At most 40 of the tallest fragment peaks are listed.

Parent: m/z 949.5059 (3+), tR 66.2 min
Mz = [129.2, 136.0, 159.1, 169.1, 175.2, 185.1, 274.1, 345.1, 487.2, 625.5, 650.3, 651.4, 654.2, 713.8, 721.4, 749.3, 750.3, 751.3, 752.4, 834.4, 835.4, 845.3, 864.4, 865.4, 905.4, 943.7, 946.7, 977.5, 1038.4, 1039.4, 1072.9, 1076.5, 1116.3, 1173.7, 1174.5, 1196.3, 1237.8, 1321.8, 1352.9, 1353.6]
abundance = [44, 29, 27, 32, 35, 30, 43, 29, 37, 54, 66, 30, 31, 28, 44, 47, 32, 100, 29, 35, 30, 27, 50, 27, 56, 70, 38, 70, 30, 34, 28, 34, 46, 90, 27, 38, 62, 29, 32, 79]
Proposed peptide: ASDVKDSSLRVPNGVSGTVIDVQVFTR
ID confidence: near certain
Alternative assignments: none found
Modifications: none | Molecular formula: C122H204N36O42 | Mass error: +0.9 ppm | Intensity explained: 49% | Bonds covered: 15 of 26 | Order not shown by the fragments: A1-S2, S8-V11, P12-G14, S16-T18, Q23-T26
Fragment matches:
159.1: b2
175.2: y1
274.1: b3
345.1: a4
650.3: y5
651.4: y5 13C
713.8: b14(2+)
749.3: y6
845.3: y16(2+)
864.4: y7
865.4: y7 13C
943.7: precursor-H2O(3+)
977.5: y8
1072.9: y20(2+)
1076.5: y9
1116.3: y21(2+)
1173.7: y22(2+)
1237.8: y23(2+)
1321.8: y12

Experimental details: Proteins were digested with trypsin. Fragmentation was carried out by HCD, with Orbitrap Fusion as the instrument. The fragment scans are low resolution (about ±0.5 m/z).